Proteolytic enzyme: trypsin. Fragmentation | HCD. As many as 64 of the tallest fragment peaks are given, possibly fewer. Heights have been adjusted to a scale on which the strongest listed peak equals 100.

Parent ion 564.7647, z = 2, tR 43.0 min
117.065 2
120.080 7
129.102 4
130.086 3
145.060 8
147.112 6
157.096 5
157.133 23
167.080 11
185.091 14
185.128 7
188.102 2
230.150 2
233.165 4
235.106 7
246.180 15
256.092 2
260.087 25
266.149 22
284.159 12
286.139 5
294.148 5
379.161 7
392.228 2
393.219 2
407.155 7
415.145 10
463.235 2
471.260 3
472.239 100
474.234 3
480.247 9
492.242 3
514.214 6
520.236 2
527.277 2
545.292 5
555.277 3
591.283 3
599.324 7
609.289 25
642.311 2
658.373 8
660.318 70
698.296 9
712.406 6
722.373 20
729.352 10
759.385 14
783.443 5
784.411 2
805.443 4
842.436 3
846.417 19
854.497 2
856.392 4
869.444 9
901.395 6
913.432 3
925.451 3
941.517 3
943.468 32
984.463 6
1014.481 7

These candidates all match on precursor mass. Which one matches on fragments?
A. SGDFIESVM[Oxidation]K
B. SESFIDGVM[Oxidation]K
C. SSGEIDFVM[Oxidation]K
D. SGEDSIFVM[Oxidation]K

A, which is SGDFIESVM[Oxidation]K.

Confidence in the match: confident
Assigned peaks:
| m/z | ion |
|---|---|
| 260.09 | b3 |
| 609.29 | y5 |
| 722.37 | y6 |
| 480.25 | y4 |
| 869.44 | y7 |
| 658.37 | y6-CH4SO |
| 145.06 | b2 |
| 379.16 | a4 |
| 407.16 | b4 |
| 120.08 | imm. F |
| 147.11 | y1 |
| 984.46 | y8 |
| 545.29 | y5-CH4SO |
| 294.15 | y2 |
| 129.10 | y1-H2O |
| 805.44 | y7-CH4SO |
| 591.28 | y5-H2O |
| 130.09 | y1-NH3 |
| 492.24 | a5 |
| 520.24 | b5 |
| 393.22 | y3 |
| 117.07 | a2 |
| 230.15 | y2-CH4SO |